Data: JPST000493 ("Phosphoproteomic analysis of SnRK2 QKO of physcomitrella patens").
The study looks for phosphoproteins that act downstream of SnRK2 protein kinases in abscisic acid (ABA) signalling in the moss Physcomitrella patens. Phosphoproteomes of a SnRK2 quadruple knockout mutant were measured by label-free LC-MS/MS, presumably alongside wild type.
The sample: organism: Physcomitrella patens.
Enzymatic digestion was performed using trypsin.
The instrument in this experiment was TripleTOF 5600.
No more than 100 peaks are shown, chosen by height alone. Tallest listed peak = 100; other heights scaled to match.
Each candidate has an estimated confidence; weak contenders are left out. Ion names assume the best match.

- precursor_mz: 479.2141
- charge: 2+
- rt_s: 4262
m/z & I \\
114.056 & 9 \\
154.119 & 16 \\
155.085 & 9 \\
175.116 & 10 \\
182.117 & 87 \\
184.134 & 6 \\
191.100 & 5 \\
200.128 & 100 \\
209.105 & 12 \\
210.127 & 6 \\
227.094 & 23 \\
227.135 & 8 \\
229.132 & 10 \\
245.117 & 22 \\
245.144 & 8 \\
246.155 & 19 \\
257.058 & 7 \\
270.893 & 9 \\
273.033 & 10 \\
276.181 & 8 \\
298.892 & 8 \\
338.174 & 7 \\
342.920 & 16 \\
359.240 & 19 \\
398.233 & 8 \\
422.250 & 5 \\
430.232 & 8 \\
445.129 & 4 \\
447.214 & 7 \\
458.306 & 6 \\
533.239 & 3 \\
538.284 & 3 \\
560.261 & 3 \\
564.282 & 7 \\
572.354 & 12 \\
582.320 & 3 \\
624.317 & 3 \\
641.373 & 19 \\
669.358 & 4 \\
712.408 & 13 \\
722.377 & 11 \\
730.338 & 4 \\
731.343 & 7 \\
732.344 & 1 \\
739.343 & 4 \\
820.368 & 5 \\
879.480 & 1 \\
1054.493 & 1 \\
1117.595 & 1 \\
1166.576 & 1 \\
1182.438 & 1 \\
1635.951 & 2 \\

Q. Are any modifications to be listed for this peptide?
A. Yes, report oxidation on M1 and phosphorylation on S3.

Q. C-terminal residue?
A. Arginine, symbol R.

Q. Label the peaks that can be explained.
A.
246.155  y2
359.240  y3
641.373  y6-98
712.408  y7-98
572.354  y5
175.116  y1
229.132  y2-17
430.232  parent-98^2
447.214  parent-64^2
458.306  y4
739.343  y6

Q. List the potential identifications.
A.
1. M(ox)AS(ph)NVLAR (very strong)

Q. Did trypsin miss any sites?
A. It has none.

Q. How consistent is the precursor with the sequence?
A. The error is -1.5 ppm, given a calculated m/z of 479.2148.

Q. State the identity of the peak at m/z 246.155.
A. The m/z 246.155 peak is y2, meaning the last 2 residues (AR), charge 1+.

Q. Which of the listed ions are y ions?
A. y1, y2, y3, y4, y5 and y6.